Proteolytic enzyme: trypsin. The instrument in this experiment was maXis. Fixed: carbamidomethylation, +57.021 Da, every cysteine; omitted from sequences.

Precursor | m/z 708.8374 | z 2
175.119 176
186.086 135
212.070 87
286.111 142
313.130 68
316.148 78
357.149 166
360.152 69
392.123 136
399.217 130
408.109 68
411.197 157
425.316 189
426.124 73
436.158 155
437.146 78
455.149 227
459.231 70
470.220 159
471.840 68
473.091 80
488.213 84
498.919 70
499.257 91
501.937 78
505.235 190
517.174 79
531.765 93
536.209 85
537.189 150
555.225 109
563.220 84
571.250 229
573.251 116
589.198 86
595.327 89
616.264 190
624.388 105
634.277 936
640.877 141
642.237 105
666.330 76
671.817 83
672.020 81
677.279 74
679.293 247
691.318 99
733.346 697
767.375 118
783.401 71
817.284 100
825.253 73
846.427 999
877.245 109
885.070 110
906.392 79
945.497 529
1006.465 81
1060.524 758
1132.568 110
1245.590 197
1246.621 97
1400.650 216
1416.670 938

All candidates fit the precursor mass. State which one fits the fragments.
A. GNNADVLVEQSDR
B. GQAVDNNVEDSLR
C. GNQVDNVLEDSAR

Final answer: A, GNNADVLVEQSDR. b and y ions matched to peaks: 12 for A, 2 for B and 2 for C.

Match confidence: confident
Fragment matches: {"846.427": "y7", "1416.670": "precursor", "634.277": "y5", "1060.524": "y9", "733.346": "y6", "945.497": "y8", "571.250": "b6", "455.149": "b5-NH3", "1245.590": "y11", "505.235": "y4", "616.264": "y5-H2O", "175.119": "y1", "357.149": "b4", "286.111": "b3", "186.086": "NA internal", "488.213": "y4-NH3", "671.817": "y12-NH3++", "666.330": "b7-H2O", "783.401": "b8", "360.152": "y3-NH3"}